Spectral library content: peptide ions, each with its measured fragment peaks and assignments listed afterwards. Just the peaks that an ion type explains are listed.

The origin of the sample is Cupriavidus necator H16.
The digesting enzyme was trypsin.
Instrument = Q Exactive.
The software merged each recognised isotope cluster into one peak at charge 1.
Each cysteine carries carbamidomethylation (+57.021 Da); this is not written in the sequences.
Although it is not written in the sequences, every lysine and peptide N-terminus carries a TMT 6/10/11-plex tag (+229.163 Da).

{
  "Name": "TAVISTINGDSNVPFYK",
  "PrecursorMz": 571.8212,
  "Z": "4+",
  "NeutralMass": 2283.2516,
  "Mz": [120.082, 136.076, 172.073, 173.057, 184.073, 187.145, 202.083, 215.140, 217.135, 228.136, 230.171, 245.130, 287.100, 301.152, 331.219, 374.132, 374.265, 376.277, 402.257, 473.330, 501.325, 539.341, 586.416, 614.409, 683.431, 686.409, 701.441, 774.495, 783.465, 802.488, 897.563, 915.573, 1029.615, 1086.641],
  "intensity": [86, 76, 65, 20, 18, 33, 56, 17, 226, 22, 169, 92, 51, 17, 52, 36, 35, 318, 215, 65, 627, 484, 28, 331, 222, 279, 139, 22, 1000, 143, 48, 33, 23, 20],
  "ann": ["F immonium", "Y immonium", "internal-NG", "internal-GD", "internal-SN-H2O", "internal-TI-CO", "internal-SN", "internal-TI", "internal-PF-CO", "internal-IN", "intact tag", "internal-PF", "internal-NGD", "internal-SNV", "b1", "internal-NGDS", "a2", "y1", "b2", "a3", "b3", "y2", "a4", "b4", "b5-H2O", "y3", "b5", "a6", "y4", "b6", "b7-H2O", "b7", "b8", "b9"]
}
Confidence: near certain

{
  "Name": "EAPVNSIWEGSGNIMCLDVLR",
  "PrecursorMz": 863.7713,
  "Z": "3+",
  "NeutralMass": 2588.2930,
  "Mz": [112.088, 158.094, 159.093, 169.098, 175.120, 230.172, 271.177, 288.205, 292.080, 311.173, 316.130, 359.214, 387.273, 389.150, 402.257, 430.252, 502.301, 520.193, 527.306, 598.378, 615.386, 626.374, 740.417, 775.415, 799.454, 809.439, 827.449, 906.456, 912.537, 922.521, 940.533, 1019.543, 1126.612, 1133.581, 1190.602, 1255.652, 1277.646, 1317.629, 1334.658, 1463.703, 1649.778],
  "intensity": [58, 74, 1000, 49, 429, 353, 63, 120, 45, 51, 112, 201, 370, 78, 56, 544, 121, 56, 231, 102, 91, 559, 476, 239, 141, 779, 953, 566, 172, 185, 595, 120, 306, 107, 215, 52, 72, 77, 481, 187, 121],
  "ann": ["R-NH3 immonium", "y1-NH3", "W immonium", "internal-AP", "y1", "intact tag", "y2-NH3", "y2", "internal-MC", "internal-PVN", "internal-WE", "b1", "y3", "internal-CLD", "a2", "b2", "y4", "internal-MCLD", "b3", "a4", "y5", "b4", "b5", "y6", "a6", "b6-H2O", "b6", "y7", "a7", "b7-H2O", "b7", "y8", "b8", "y9", "y10", "b9", "y11", "y12-NH3", "y12", "y13", "y14"]
}
Confidence: near certain